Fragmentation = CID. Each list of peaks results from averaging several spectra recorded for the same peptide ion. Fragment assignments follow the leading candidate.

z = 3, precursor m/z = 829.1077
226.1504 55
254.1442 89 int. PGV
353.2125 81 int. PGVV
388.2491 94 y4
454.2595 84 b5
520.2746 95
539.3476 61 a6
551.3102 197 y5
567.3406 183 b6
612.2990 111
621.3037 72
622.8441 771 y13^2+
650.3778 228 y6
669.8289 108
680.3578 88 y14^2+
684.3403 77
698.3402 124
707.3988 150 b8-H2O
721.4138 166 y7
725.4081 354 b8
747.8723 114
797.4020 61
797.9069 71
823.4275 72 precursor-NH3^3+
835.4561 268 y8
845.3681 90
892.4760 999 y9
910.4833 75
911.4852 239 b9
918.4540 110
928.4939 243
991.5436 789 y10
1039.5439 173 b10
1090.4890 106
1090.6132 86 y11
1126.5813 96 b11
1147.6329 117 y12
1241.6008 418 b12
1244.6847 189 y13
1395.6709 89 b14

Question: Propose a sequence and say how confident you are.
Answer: IPSVGLGTWQSDPGVVGNAVYAAVK, 98%